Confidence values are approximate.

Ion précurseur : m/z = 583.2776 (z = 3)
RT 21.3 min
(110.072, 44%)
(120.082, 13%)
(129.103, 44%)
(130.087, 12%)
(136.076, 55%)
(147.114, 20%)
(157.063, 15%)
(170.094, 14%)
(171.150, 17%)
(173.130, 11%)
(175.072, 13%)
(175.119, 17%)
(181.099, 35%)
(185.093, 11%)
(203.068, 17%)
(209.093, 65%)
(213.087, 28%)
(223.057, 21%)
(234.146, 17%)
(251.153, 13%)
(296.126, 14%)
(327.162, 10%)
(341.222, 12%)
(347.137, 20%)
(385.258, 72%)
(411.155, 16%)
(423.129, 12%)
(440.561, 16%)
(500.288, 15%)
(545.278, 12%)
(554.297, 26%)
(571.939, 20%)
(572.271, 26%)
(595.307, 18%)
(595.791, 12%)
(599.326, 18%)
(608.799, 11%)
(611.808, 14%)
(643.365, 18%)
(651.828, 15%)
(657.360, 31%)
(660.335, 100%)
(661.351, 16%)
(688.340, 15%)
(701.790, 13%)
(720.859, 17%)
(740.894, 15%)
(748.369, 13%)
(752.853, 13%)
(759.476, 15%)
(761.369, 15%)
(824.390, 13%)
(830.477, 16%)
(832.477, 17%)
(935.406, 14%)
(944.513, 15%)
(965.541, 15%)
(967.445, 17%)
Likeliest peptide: EPSDPDYNTTKDPLR, probability 0.99
PTMs: none
Chemical formula: C74H114N20O29
Calculated monoisotopic mass: 1746.8061 Da
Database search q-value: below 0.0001
Taxon: Saccharomyces cerevisiae
Neutral mass: 1746.811 Da
Stretches of unproven order: E1-P2, S3-D4, T9-K11, P13-L14
Matched peaks: 136.076 -> immonium Y; 175.119 -> y1; 209.093 -> b2-H2O; 296.126 -> b3-H2O; 385.258 -> y3; 411.155 -> b4-H2O; 500.288 -> y4; 554.297 -> y9^2; 611.808 -> y10^2; 651.828 -> y11-NH3^2; 660.335 -> y11^2; 752.853 -> y13-NH3^2; 761.369 -> y13^2; 830.477 -> y7; 944.513 -> y8

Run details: The sample under study is from Saccharomyces cerevisiae. The sample: material: mitochondria; method: Orbitrap Exploris 480, DDA positive mode. Enzyme: trypsin.